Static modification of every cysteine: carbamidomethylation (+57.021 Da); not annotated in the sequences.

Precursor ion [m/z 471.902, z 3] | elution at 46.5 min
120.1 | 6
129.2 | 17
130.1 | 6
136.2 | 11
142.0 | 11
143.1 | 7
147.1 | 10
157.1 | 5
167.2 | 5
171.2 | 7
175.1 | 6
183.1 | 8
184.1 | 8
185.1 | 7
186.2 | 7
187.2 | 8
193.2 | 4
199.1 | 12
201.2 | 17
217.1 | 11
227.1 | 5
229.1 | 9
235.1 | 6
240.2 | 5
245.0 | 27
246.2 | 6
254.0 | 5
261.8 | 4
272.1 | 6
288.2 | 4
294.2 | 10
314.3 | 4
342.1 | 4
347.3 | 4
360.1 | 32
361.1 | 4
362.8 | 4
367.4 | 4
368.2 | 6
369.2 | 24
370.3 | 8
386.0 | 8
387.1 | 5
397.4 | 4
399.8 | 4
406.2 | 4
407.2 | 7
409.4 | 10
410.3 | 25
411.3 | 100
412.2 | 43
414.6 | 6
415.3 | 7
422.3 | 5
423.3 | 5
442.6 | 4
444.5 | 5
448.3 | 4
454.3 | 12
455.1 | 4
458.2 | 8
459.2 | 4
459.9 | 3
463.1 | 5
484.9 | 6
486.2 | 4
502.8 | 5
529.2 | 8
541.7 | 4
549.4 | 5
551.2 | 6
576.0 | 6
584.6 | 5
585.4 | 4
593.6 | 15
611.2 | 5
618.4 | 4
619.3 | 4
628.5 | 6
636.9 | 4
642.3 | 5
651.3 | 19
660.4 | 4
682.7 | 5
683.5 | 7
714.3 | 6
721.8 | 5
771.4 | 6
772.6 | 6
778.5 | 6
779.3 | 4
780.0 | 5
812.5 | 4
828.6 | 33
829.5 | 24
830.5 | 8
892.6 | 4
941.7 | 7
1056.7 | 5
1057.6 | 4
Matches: {"IDEDLGGYEKFK": "firm, 99%"}
Chemical formula: C64H96N14O22 | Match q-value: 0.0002 | Protein: Superoxide dismutase (sodB, A0A1S1P2J3) | Location: 100-111 | Order taken from the database: D4-L5, Y8-E9
Marked peaks:
immonium F: 120.1
y1-18: 129.2
immonium Y: 136.2
y1: 147.1
a2: 201.2
b2: 229.1
y2: 294.2
y3: 422.3
y9(2+): 529.2
y10(2+): 593.6
y11(2+): 651.3
y5: 714.3
y6: 771.4
y7: 828.6

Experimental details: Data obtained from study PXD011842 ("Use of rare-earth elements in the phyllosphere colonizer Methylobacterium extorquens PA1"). Sample species: Methylorubrum extorquens PA1. Sample details: strain: PA1; material: bacterial cells; setting: in planta (Arabidopsis thaliana phyllosphere). Peptides were produced with trypsin as the protease. Instrument: Orbitrap Fusion (fragmentation by HCD). The fragment scans are low resolution (about ±0.5 m/z).